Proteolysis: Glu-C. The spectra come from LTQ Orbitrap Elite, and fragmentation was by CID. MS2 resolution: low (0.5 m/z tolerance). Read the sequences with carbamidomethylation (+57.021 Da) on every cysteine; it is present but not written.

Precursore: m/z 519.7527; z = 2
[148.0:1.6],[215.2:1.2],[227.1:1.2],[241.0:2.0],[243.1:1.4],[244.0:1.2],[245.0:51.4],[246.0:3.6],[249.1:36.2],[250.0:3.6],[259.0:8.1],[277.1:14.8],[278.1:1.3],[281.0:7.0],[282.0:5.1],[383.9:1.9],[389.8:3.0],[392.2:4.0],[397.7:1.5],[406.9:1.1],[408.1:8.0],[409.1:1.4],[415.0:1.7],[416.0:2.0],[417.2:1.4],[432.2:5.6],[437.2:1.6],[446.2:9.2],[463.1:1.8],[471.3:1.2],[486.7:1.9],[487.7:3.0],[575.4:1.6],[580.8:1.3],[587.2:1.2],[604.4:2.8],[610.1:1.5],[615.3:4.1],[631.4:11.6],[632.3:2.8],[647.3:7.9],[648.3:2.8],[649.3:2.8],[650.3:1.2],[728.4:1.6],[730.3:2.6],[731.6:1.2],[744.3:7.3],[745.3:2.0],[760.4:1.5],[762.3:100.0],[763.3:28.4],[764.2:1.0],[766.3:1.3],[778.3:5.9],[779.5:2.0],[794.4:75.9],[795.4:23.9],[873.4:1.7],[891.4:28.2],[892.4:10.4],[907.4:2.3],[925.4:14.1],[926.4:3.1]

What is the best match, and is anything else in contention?
LYDKELEE, 0.99

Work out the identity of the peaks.
647.3: y5 | 762.3: y6 +D | 925.4: y7 +Y | 392.2: b3 +LYD | 649.3: b5 +KE | 891.4: b7 +LE | 446.2: b7^2 | 907.4: y7-H2O | 631.4: b5-H2O | 249.1: a2 | 259.0: y2-H2O or b2-H2O | 277.1: y2 or b2 | 648.3: y5 M+1 | 650.3: b5 M+1 | 763.3: y6 M+1 | 892.4: b7 M+1 | 926.4: y7 M+1

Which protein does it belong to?
Probable ketol-acid reductoisomerase, mitochondrial (ilv5, P78827), residues 374 to 381.

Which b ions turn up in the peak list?
b3, b5 and b7.

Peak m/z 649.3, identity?
m/z 649.3, ion b5, the first 5 residues (LYDKE), charge 1+.